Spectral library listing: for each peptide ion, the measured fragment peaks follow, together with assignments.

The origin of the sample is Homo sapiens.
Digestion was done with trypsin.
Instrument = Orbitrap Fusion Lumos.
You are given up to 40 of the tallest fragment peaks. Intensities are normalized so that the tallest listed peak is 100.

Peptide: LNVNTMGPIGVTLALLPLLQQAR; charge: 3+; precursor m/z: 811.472
175.117: 3% "y1"
178.217: 9%
183.148: 7% "internal-PI-28"
211.143: 7% "internal-PI"
228.133: 9% "b2"
232.132: 4%
240.132: 4%
246.153: 3% "y2"
260.195: 3%
286.176: 3% "internal-TLA"
358.213: 6%
374.207: 3% "y3"
388.186: 4%
413.249: 9% "y7^2"
425.384: 3%
502.273: 3% "y4"
507.297: 4%
590.311: 4%
599.814: 3%
615.357: 7% "y5"
633.396: 10%
646.853: 5%
647.341: 4%
673.332: 4% "b6"
713.330: 4% "b7-17"
728.435: 4% "y6"
825.492: 100% "y7"
835.416: 3%
870.485: 4%
923.473: 3% "b9-17"
938.573: 17% "y8"
940.495: 4% "b9"
942.503: 4%
946.502: 3%
1051.655: 14% "y9"
1080.563: 3%
1096.581: 4% "b11"
1122.691: 10% "y10"
1179.613: 8% "b12-18"
1234.620: 5%
Certainty: 0.99

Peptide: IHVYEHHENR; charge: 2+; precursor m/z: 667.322
129.102: 19%
137.473: 18%
152.294: 18%
187.101: 23%
223.155: 32% "a2"
234.124: 25%
251.149: 93% "b2"
350.221: 43% "b3"
602.304: 25%
610.782: 35% "y9^2"
658.810: 32% "parent-17^2"
692.316: 36% "y5"
821.364: 29% "y6"
984.423: 100% "y7"
1083.494: 99% "y8"
Certainty: 0.99